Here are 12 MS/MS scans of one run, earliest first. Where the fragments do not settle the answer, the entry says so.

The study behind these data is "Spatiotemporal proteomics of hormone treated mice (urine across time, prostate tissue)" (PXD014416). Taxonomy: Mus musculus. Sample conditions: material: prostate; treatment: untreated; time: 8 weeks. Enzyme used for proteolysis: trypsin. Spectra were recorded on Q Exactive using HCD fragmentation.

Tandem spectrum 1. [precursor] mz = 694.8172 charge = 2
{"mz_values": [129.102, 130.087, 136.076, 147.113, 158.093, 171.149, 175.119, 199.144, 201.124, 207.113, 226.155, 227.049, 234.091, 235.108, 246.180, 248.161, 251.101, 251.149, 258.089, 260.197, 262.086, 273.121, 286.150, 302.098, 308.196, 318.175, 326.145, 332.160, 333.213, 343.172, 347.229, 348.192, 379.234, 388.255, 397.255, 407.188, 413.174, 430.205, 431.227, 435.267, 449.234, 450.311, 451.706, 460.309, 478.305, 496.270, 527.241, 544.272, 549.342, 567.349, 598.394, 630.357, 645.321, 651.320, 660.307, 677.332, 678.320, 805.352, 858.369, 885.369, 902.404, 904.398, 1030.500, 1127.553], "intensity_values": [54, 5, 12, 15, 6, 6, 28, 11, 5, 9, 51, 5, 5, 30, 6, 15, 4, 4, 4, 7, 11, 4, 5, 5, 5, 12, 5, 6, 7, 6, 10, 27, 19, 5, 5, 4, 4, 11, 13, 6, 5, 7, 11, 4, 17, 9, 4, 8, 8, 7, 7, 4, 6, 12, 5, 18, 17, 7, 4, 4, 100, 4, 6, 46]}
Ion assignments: {"175.12": "y1 +R", "318.18": "y2 +E(+14.02)", "544.27": "y4 +PE", "645.32": "y5 +T", "805.35": "y6 +C(+57.02)", "902.40": "y7 +P", "451.71": "y7²⁺", "1030.50": "y8 +K", "1127.55": "y9 +P", "262.09": "b2 +TC(+57.02)", "158.09": "y1-NH3", "527.24": "y4-NH3", "234.09": "a2"}
Ranking:
  TC(+57.02)PKPC(+57.02)TPEE(+14.02)R: medium, 65%
  TC(+57.02)PKPC(+57.02)TPE(+14.02)ER: very low, 20%
These differ only in where the modification sits.

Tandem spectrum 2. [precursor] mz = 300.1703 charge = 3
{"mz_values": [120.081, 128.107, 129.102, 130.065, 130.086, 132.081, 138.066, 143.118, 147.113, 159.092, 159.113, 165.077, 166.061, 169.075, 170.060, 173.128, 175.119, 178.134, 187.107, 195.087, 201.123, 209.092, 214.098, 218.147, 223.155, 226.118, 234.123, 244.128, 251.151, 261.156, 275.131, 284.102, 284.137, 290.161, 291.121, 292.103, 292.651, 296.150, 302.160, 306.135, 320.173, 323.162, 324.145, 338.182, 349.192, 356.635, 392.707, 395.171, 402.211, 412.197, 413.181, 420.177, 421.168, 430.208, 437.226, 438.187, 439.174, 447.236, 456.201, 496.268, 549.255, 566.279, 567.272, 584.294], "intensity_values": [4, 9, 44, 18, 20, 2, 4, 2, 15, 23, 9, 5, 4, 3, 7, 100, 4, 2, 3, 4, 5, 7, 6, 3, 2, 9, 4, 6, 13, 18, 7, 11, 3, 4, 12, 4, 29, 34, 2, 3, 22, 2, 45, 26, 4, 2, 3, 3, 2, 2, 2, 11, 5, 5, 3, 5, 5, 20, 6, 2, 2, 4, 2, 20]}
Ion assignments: {"147.11": "y1 +K", "261.16": "y2 +N", "447.24": "y3 +W", "584.29": "y4 +H", "292.65": "y4²⁺", "349.19": "y5²⁺ +L", "392.71": "y6²⁺ +S", "201.12": "b2 +IS", "129.10": "y1-H2O", "130.09": "y1-NH3", "244.13": "y2-NH3", "430.21": "y3-NH3", "566.28": "y4-H2O", "567.27": "y4-NH3", "284.14": "y4-NH3²⁺", "173.13": "a2", "223.16": "int. LH-CO", "251.15": "int. LH", "296.15": "int. HW-CO", "320.17": "int. SLH-H2O", "324.15": "int. HW", "338.18": "int. SLH", "438.19": "int. HWN", "159.09": "Imm-W"}
Ranking:
  ISLHWNK isolated at M+1: high, 99%

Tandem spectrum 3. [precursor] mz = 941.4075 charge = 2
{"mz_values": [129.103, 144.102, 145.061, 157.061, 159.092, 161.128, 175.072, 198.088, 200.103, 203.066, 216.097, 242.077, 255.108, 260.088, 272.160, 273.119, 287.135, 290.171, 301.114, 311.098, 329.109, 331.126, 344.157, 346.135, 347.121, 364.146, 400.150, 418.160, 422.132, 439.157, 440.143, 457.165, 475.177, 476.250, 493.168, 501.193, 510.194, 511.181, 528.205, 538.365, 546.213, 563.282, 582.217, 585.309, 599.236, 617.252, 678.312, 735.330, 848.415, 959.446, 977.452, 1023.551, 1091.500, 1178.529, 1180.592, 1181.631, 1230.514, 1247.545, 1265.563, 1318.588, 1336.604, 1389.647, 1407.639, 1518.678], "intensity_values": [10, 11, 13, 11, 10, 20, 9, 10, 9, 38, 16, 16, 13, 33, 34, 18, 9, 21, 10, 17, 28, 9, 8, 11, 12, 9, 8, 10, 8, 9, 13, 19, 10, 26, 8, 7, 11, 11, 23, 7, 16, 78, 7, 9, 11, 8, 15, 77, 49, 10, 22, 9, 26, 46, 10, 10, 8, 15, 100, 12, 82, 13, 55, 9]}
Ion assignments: {"290.17": "y2 +E(+14.02)K", "476.25": "y3 +W", "563.28": "y4 +S", "678.31": "y5 +D", "735.33": "y6 +G", "848.42": "y7 +L", "977.45": "y8 +E", "1091.50": "y9 +N", "1178.53": "y10 +S", "1265.56": "y11 +S", "1336.60": "y12 +A", "1407.64": "y13 +A", "203.07": "b2 +SD", "260.09": "b3 +G", "347.12": "b4 +S", "475.18": "b5 +Q", "546.21": "b6 +A", "617.25": "b7 +A", "129.10": "y1-H2O", "272.16": "y2-H2O", "959.45": "y8-H2O", "1247.55": "y11-H2O", "1318.59": "y12-H2O", "1518.68": "y14-NH3", "242.08": "b3-H2O", "329.11": "b4-H2O", "457.17": "b5-H2O", "528.21": "b6-H2O", "599.24": "b7-H2O", "175.07": "a2", "145.06": "int. GS", "198.09": "int. SQ-H2O", "200.10": "int. QA", "216.10": "int. SQ", "255.11": "int. GSQ-H2O", "273.12": "int. GSQ", "287.14": "int. SQA", "331.13": "int. SNE", "344.16": "int. GSQA", "418.16": "int. SSNE", "159.09": "Imm-W"}
Ranking:
  SDGSQAASSNELGDSWE(+14.02)K: low, 60%
  SDGSQAASSNELGDSWEK(+14.02): very low, 30%
These differ only in where the modification sits.

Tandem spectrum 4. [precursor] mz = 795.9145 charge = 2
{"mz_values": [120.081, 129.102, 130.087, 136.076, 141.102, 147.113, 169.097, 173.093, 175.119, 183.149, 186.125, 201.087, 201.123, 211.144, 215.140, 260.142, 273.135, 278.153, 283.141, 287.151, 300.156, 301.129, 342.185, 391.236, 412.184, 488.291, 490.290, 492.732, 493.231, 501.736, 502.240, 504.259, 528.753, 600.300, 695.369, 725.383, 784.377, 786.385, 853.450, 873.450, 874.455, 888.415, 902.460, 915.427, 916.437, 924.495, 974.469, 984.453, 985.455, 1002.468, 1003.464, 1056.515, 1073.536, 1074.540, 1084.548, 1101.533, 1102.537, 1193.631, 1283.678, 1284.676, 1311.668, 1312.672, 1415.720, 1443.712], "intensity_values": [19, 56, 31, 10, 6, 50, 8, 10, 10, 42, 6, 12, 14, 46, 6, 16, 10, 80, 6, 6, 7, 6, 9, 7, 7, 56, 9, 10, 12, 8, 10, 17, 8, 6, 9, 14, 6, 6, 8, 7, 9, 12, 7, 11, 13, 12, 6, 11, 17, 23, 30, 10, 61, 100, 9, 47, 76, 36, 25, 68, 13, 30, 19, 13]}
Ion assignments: {"147.11": "y1 +K", "278.15": "y2 +M", "391.24": "y3 +I", "488.29": "y4 +P", "201.09": "b2 +AE", "504.26": "b4 +FR", "786.39": "b7 +PGQ", "915.43": "b8 +E", "1002.47": "b9 +S", "501.74": "b9²⁺", "1101.53": "b10 +V", "1311.67": "b12 +PI", "129.10": "y1-H2O", "130.09": "y1-NH3", "260.14": "y2-H2O", "984.45": "b9-H2O", "492.73": "b9-H2O²⁺", "173.09": "a2", "974.47": "a9", "1073.54": "a10", "1283.68": "a12", "283.14": "int. PGQ", "342.19": "int. PIM", "412.18": "int. PGQE", "120.08": "Imm-F", "493.23": "b9-H2O²⁺ isotope", "502.24": "b9²⁺ isotope", "916.44": "b8 isotope", "985.46": "b9-H2O isotope", "1003.46": "b9 isotope", "1074.54": "a10 isotope", "1102.54": "b10 isotope", "1284.68": "a12 isotope", "1312.67": "b12 isotope"}
Ranking:
  AEFRPGQESVPIMK isolated at M+2: high, 99%

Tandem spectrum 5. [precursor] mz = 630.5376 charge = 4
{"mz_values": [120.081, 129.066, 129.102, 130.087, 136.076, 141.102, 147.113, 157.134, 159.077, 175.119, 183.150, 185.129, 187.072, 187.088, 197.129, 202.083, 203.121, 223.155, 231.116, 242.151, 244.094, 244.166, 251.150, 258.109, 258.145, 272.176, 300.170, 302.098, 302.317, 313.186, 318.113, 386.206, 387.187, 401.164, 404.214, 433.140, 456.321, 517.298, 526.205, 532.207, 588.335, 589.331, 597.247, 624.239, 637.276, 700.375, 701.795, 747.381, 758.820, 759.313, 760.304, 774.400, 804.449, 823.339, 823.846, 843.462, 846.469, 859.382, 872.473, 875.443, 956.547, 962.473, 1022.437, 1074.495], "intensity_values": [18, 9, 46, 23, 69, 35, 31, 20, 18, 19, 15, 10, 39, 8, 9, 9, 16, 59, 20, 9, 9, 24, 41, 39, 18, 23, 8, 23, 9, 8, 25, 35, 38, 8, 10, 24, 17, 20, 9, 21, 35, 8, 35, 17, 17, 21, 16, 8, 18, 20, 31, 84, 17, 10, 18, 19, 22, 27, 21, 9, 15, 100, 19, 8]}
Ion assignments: {"147.11": "y1 +K", "404.21": "y3 +QE", "517.30": "y4 +I", "588.34": "y5 +A", "774.40": "y7 +GE", "251.15": "b2 +HI", "526.21": "b4 +DC(+57.02)", "597.25": "b5 +A", "760.30": "b6 +Y", "859.38": "b7 +V", "1022.44": "b8 +Y", "637.28": "b10²⁺ +HN", "701.80": "b11²⁺ +E", "758.82": "b12²⁺ +N", "823.34": "b13²⁺ +E", "129.10": "y1-H2O", "130.09": "y1-NH3", "258.15": "y2-H2O", "386.21": "y3-H2O", "387.19": "y3-NH3", "223.16": "a2", "157.13": "int. AI-CO", "159.08": "int. GE-CO", "185.13": "int. AI", "187.07": "int. GE", "242.15": "int. IQ", "244.09": "int. NE", "258.11": "int. QE", "313.19": "int. AIQ", "136.08": "Imm-Y", "823.85": "b13²⁺ isotope"}
Ranking:
  HIDC(+57.02)AYVYHNENEVGEAIQEK isolated at M+1: high, 98%

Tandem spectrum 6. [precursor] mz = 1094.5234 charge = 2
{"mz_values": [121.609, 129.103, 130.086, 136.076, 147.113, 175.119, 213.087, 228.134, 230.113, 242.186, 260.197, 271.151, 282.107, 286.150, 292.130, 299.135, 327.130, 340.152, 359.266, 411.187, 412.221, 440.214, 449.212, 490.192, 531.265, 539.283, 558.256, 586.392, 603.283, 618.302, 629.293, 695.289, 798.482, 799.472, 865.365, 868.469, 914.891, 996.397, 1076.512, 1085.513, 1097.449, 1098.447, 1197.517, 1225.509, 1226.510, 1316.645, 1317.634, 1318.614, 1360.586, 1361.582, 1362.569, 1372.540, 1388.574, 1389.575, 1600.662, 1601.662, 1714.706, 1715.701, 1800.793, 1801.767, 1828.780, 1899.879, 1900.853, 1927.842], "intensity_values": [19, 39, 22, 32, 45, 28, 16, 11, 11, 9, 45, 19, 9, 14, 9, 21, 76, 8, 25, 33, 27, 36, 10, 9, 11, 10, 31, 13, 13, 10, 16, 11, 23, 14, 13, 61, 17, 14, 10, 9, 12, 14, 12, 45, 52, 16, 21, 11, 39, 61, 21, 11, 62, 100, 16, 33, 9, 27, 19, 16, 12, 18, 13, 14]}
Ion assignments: {"147.11": "y1 +K", "260.20": "y2 +L", "359.27": "y3 +V", "586.39": "y5 +NI", "798.48": "y7 +PD", "271.15": "b2 +RN", "531.27": "b4 +PY", "618.30": "b5 +S", "865.37": "b7 +SC(+57.02)", "996.40": "b8 +M", "1097.45": "b9 +T", "1226.51": "b10 +Q(+0.98)", "1389.58": "b11 +Y", "695.29": "b11²⁺", "1601.66": "b13 +PD", "1715.70": "b14 +N", "1828.78": "b15 +I", "914.89": "b15²⁺", "1927.84": "b16 +V", "129.10": "y1-H2O", "130.09": "y1-NH3", "242.19": "y2-H2O", "1899.88": "y16-NH3", "1372.54": "b11-NH3", "1085.51": "precursor-NH3²⁺", "327.13": "int. PDN", "440.21": "int. PDNI", "490.19": "int. YPDN", "539.28": "int. PDNIV", "136.08": "Imm-Y", "1098.45": "b9 isotope"}
Ranking:
  RNPYSSC(+57.02)MTQ(+0.98)YPDNIVLK isolated at M+1: low, 50%
  RNPYSSC(+57.02)MTQYPDNIVLK isolated at M+2: low, 40%
Either deamidation, or the instrument picked a heavier isotope.

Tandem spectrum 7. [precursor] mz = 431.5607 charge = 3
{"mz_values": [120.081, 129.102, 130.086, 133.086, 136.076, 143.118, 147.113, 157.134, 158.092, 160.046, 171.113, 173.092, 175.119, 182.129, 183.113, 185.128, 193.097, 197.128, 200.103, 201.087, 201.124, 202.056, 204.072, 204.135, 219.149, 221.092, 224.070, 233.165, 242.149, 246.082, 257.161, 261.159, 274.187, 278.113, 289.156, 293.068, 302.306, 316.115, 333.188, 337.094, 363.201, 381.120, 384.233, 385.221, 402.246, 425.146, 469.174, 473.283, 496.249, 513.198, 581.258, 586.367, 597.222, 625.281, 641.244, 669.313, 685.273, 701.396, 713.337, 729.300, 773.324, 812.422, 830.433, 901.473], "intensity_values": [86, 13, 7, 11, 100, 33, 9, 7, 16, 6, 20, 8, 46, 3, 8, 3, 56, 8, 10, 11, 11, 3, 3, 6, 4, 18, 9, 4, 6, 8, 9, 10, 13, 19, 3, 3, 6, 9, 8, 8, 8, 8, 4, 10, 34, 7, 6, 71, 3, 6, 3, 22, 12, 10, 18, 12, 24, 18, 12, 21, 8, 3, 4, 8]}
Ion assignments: {"175.12": "y1 +R", "274.19": "y2 +V", "402.25": "y3 +Q", "473.28": "y4 +A", "586.37": "y5 +L", "701.40": "y6 +D", "830.43": "y7 +E", "901.47": "y8 +A", "221.09": "b2 +GY", "278.11": "b3 +G", "158.09": "y1-NH3", "257.16": "y2-NH3", "384.23": "y3-H2O", "385.22": "y3-NH3", "812.42": "y7-H2O", "193.10": "a2", "143.12": "int. GL-CO", "157.13": "int. LA-CO", "171.11": "int. GL", "173.09": "int. AE-CO", "185.13": "int. LA", "200.10": "int. AQ", "201.09": "int. AE", "242.15": "int. GLA", "316.12": "int. AED", "136.08": "Imm-Y"}
Ranking:
  GYGLAEDLAQVR isolated at M+1: high, 99%

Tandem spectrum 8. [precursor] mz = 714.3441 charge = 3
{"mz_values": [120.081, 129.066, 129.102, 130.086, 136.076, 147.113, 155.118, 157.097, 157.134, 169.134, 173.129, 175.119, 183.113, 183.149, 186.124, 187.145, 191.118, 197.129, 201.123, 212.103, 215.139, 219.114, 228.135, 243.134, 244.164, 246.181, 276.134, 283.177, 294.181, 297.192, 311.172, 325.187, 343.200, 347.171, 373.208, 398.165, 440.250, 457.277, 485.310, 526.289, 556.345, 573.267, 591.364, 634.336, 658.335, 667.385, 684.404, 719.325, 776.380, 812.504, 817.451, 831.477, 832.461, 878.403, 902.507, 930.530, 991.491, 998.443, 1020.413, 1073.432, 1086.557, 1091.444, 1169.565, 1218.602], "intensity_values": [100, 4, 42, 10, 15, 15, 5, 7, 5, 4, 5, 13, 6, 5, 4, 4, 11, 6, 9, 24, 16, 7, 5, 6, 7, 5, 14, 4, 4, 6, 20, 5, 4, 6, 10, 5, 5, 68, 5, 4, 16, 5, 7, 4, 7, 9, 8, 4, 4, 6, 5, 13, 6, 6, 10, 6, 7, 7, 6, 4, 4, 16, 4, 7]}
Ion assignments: {"147.11": "y1 +K", "246.18": "y2 +V", "457.28": "y4 +PN", "556.35": "y5 +V", "684.40": "y6 +Q", "831.48": "y7 +F", "902.51": "y8 +A", "157.10": "b2 +GV", "1020.41": "b11", "1091.44": "b12 +A", "130.09": "y1-NH3", "343.20": "y3-NH3", "440.25": "y4-NH3", "1073.43": "b12-H2O", "129.10": "a2", "129.07": "int. GA", "169.13": "int. VP-CO", "186.12": "int. KG", "191.12": "int. AF-CO", "197.13": "int. VP", "212.10": "int. PN", "219.11": "int. AF", "228.14": "int. QV", "276.13": "int. FQ", "311.17": "int. VPN", "325.19": "int. QVP", "347.17": "int. AFQ", "120.08": "Imm-F"}
Ranking:
  GVDSC(+57.02)KGDSGGAFAFQVPNVK isolated at M+1: high, 99%

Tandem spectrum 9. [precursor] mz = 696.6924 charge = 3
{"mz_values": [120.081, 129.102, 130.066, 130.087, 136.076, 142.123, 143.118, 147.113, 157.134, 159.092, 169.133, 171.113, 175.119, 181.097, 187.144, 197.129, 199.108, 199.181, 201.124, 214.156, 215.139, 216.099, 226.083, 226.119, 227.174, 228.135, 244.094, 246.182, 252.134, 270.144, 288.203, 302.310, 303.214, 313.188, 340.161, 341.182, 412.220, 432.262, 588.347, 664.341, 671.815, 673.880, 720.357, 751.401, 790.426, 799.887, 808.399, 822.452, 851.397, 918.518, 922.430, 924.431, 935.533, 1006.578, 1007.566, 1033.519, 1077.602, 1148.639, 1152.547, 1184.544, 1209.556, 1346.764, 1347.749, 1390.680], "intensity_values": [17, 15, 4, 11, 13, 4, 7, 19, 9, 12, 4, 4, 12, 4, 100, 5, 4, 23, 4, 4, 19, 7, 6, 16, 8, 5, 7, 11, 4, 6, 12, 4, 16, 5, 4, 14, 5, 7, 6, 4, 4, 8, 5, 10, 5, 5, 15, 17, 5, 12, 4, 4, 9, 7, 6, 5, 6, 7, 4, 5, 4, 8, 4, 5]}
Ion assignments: {"147.11": "y1 +K", "246.18": "y2 +V", "432.26": "y3 +W", "790.43": "y6 +MNL", "918.52": "y7 +K", "1390.68": "y11", "808.40": "y13²⁺ +PQ", "215.14": "b2 +TL", "129.10": "y1-H2O", "130.09": "y1-NH3", "799.89": "y13-NH3²⁺", "197.13": "b2-H2O", "341.18": "b4-H2O", "187.14": "a2", "340.16": "int. PQN", "159.09": "Imm-W"}
Ranking:
  TLSGLPQNNEDKMNLWVK isolated at M+1: fairly high, 90%

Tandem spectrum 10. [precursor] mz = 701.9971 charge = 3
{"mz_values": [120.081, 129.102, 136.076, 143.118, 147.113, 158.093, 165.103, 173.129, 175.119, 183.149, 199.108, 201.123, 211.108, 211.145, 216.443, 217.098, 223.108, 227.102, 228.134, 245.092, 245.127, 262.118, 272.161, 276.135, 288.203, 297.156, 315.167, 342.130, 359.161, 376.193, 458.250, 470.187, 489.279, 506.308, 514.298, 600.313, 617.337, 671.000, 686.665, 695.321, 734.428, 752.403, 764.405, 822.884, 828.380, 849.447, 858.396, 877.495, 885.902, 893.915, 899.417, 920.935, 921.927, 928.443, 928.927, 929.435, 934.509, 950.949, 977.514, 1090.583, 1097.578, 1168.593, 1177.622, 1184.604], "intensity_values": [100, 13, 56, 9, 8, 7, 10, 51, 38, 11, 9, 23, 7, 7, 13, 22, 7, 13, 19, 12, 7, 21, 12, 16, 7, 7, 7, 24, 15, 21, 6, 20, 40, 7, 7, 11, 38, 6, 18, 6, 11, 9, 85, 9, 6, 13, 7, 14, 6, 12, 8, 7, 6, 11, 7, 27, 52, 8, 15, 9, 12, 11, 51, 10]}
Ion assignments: {"175.12": "y1 +R", "376.19": "y3 +NS", "489.28": "y4 +I", "617.34": "y5 +Q", "764.41": "y6 +F", "877.50": "y7 +I", "934.51": "y8 +G", "1097.58": "y9 +Y", "1184.60": "y10 +S", "262.12": "b2 +FN", "158.09": "y1-NH3", "245.13": "y2-NH3", "600.31": "y5-NH3", "245.09": "b2-NH3", "199.11": "int. PE-CO", "227.10": "int. PE", "228.13": "int. IN", "276.14": "int. FQ", "297.16": "int. INS-H2O", "315.17": "int. INS", "342.13": "int. PED", "470.19": "int. PEDQ", "120.08": "Imm-F", "136.08": "Imm-Y"}
Ranking:
  FNPEDQSTSYGIFQINSR isolated at M+1: fairly high, 95%

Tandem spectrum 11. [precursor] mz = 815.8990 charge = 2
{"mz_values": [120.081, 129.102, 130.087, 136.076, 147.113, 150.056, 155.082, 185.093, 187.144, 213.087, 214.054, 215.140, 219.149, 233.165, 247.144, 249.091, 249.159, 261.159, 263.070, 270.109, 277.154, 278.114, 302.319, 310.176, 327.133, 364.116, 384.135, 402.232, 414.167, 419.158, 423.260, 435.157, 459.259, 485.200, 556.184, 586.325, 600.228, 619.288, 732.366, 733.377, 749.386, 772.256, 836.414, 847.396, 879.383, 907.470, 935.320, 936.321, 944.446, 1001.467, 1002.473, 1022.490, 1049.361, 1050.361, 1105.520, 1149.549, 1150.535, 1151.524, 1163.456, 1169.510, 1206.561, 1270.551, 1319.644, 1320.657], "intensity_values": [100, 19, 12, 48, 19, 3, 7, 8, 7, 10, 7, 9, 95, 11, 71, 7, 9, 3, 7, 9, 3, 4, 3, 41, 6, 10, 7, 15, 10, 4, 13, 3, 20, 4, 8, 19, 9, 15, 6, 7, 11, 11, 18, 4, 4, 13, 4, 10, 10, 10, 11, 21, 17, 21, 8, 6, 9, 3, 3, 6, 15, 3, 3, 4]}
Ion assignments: {"147.11": "y1 +K", "310.18": "y2 +Y", "423.26": "y3 +I", "586.33": "y4 +Y", "749.39": "y5 +Y", "836.41": "y6 +S", "907.47": "y7 +A", "1022.49": "y8 +D", "1169.51": "y9 +M(+15.99)", "1270.55": "y10 +T", "247.14": "b2 +VF", "129.10": "y1-H2O", "130.09": "y1-NH3", "732.37": "y5-NH3", "1105.52": "y9-CH4SO", "1151.52": "y9-H2O", "1206.56": "y10-CH4SO", "1319.64": "y11-CH4SO", "219.15": "a2", "187.14": "int. LT-CO", "215.14": "int. LT", "233.17": "int. FL-CO", "249.09": "int. TM(+15.99)", "249.16": "int. YI-CO", "261.16": "int. FL", "263.07": "int. M(+15.99)D", "277.15": "int. YI", "327.13": "int. YY", "364.12": "int. TM(+15.99)D", "414.17": "int. SYY", "435.16": "int. TM(+15.99)DA", "485.20": "int. ASYY", "120.08": "Imm-F", "136.08": "Imm-Y", "1320.66": "y11-CH4SO isotope"}
Ranking:
  VFLTM(+15.99)DASYYIYK isolated at M+1: high, 99%

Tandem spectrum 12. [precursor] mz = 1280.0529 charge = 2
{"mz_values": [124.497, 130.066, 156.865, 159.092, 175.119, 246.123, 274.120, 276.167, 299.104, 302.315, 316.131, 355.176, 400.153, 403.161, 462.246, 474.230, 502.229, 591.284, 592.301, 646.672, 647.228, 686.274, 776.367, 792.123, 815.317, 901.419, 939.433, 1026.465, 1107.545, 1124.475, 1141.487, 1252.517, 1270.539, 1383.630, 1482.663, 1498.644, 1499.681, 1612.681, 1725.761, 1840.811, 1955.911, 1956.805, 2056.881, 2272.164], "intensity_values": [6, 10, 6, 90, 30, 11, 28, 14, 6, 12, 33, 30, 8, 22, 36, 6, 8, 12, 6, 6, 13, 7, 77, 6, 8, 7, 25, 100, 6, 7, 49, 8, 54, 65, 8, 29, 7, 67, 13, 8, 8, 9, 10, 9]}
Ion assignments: {"175.12": "y1 +R", "276.17": "y2 +T", "462.25": "y3 +W", "591.28": "y4 +E", "776.37": "y6 +GQ", "939.43": "y7 +Y", "1026.47": "y8 +S", "1141.49": "y9 +D", "1270.54": "y10 +E", "1383.63": "y11 +L", "1498.64": "y12 +D", "1612.68": "y13 +N", "1725.76": "y14 +I", "1840.81": "y15 +D", "2056.88": "y17 +TD", "502.23": "b4", "1124.48": "y9-NH3", "1252.52": "y10-H2O", "355.18": "b3-H2O", "815.32": "b7-H2O", "246.12": "int. SW-CO", "274.12": "int. SW", "316.13": "int. WE", "403.16": "int. SWE", "159.09": "Imm-W"}
Ranking:
  VSWETDDINDLEDSYGQEWTR isolated at M+1: high, 99%